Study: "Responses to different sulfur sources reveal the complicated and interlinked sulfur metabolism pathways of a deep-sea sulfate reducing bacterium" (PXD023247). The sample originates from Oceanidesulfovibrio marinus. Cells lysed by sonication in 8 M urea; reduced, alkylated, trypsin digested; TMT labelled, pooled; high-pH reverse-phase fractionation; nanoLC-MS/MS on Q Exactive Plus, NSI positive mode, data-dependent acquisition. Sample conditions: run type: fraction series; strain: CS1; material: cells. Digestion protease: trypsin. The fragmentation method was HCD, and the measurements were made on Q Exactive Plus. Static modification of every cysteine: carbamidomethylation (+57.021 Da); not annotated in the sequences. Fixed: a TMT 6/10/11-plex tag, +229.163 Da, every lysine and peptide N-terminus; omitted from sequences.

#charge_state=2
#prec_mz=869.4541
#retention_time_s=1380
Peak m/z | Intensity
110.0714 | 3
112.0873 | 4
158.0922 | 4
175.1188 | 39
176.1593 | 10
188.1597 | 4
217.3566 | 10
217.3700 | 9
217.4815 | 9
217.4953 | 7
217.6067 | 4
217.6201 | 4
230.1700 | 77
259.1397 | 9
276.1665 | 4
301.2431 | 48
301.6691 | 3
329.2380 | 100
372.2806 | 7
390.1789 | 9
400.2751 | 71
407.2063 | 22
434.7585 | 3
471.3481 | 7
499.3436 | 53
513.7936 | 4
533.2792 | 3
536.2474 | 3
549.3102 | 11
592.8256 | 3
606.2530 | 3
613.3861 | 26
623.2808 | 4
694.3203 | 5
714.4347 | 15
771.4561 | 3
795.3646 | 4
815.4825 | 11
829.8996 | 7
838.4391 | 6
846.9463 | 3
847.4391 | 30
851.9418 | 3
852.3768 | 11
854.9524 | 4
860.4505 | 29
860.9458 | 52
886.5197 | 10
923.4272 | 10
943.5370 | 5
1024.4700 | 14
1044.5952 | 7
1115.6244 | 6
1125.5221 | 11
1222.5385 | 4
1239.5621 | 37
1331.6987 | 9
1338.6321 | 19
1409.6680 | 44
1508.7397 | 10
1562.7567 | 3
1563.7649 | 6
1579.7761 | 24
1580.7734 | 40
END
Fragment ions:
| m/z | ion |
|---|---|
| 175.12 | y1 |
| 276.17 | y2 |
| 407.21 | y3 |
| 536.25 | y4 |
| 623.28 | y5 |
| 694.32 | y6 |
| 795.36 | y7 |
| 923.43 | y9 |
| 1024.47 | y10 |
| 1125.52 | y11 |
| 1239.56 | y12 |
| 1338.63 | y13 |
| 1409.67 | y14 |
| 329.24 | b1 |
| 400.28 | b2 |
| 499.34 | b3 |
| 613.39 | b4 |
| 714.43 | b5 |
| 815.48 | b6 |
| 886.52 | b7 |
| 943.54 | b8 |
| 1044.60 | b9 |
| 1115.62 | b10 |
| 1331.70 | b12 |
| 158.09 | y1-17 |
| 259.14 | y2-17 |
| 390.18 | y3-17 |
| 606.25 | y5-17 |
| 1222.54 | y12-17 |
| 301.24 | a1 |
| 372.28 | a2 |
| 471.35 | a3 |
| 860.45 | parent-18(2+) |
| 860.95 | parent-17(2+) |
| 112.09 | imm(R-17) |
| 230.17 | intact tag |
Leading candidate: VAVNTTAGTASEMTR (0.99)
Cleavages seen: 14 of 14 | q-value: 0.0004 | Protein match: Iron-containing alcohol dehydrogenase (DQK91_21595, A0A6P1Z9T4) | Neutral mass: 1736.894 Da | Peptide ends: one end was not made by the enzyme | Order not fixed by the main ion series: none